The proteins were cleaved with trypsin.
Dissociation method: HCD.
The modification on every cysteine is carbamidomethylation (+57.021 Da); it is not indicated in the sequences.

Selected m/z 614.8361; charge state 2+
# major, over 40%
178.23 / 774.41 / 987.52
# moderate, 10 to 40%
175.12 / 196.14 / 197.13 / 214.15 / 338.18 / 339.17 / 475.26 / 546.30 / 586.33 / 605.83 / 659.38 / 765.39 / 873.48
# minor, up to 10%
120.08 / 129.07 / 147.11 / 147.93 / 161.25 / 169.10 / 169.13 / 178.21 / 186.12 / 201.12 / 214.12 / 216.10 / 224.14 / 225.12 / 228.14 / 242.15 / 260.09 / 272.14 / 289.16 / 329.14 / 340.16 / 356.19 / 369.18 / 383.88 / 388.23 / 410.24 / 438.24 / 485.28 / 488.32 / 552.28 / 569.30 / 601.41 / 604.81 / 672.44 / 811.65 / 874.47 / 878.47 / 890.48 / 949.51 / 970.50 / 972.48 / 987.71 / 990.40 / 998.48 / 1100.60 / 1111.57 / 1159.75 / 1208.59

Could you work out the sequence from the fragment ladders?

The 2+ precursor ion, m/z 614.8361, has neutral mass 1227.658 Da.

y series from the C-terminal end, starting value H2O + H+ (19.018):
y1 175.12: +156.10 = R
y2 289.16: +114.04 = N
y3 388.23: +99.07 = V
y4 475.26: +87.03 = S
y5 546.30: +71.04 = A
y6 659.38: +113.08 = L/I
y7 774.41: +115.03 = D
y8 873.48: +99.07 = V
y9 987.52: +114.04 = N
y10 1100.60: +113.08 = L/I
Remainder from the last y ion to MH+: 128.06 = Q

The b-ion series, read from the N-terminus, with a start of 1.007 (one proton):
b2 242.15: +241.14 = possibly L/I + Q (order not shown)
b3 356.19: +114.04 = N

This spectrum was matched to QINVDIASVNR, which has a computed mass of 1227.657 Da. Caveat: nothing in these steps tells L from I.

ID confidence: 99%
Marked peaks:
- y1, 175.12
- int NV-CO, 186.12
- int NV, 214.12
- a2, 214.15
- b2-H2O, 224.14
- b2-NH3, 225.12
- int IN, 228.14
- b2, 242.15
- y2-NH3, 272.14
- y2, 289.16
- int NVD, 329.14
- b3-H2O, 338.18
- b3-NH3, 339.17
- b3, 356.19
- y3, 388.23
- b4-NH3, 438.24
- y4, 475.26
- y5, 546.30
- b5-H2O, 552.28
- p-H2O(2+), 605.83
- y6, 659.38
- y7, 774.41
- y8, 873.48
- y9-NH3, 970.50
- y9, 987.52
- y10, 1100.60